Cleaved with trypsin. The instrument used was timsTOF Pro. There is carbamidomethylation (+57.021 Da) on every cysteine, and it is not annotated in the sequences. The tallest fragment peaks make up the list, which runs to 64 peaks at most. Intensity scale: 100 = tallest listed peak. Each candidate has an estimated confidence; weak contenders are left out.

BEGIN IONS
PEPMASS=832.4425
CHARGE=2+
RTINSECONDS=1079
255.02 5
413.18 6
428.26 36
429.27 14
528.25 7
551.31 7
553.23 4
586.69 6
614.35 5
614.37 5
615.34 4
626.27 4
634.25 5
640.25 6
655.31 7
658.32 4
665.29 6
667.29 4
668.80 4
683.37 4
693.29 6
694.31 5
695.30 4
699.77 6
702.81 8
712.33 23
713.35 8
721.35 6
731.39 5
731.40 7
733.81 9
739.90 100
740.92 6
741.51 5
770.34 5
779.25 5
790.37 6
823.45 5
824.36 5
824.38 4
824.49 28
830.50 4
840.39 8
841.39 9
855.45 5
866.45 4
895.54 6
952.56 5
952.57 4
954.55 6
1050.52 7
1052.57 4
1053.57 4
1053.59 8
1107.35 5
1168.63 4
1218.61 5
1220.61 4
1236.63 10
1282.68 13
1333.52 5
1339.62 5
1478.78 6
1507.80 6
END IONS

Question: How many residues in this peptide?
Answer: Residue count: 17.

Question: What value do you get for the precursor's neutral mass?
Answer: The expression (m/z − 1.00728) × 2 evaluates to 1662.870 Da.

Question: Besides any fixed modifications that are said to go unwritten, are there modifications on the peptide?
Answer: Negative.

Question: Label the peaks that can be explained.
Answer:
y4: 428.26
y6 +SV: 614.37
y8 +PI: 824.49
y9 +A: 895.54
y10 +G: 952.56
y11 +T: 1053.59
y12 +D: 1168.63
y13 +N: 1282.68
y15 +PV: 1478.78
y15++: 739.90
b7: 712.33
b9 +GA: 840.39
b11 +PI: 1050.52
b13 +SV: 1236.63
y15-NH3++: 731.39
b7-H2O: 694.31
b7-NH3: 695.30
b13-H2O: 1218.61
parent-H2O++: 823.45

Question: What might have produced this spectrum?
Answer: GQPVNDTGAPISVPVGR, almost certain

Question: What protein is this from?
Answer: ATP synthase subunit beta (DAPK24_041870, A0AAV5R7P8, Pichia kluyveri), residues 97 to 113.

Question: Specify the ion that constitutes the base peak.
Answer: The peak at m/z 739.90 is the ion y15++, which here means the last 15 residues (PVNDTGAPISVPVGR), charge 2+.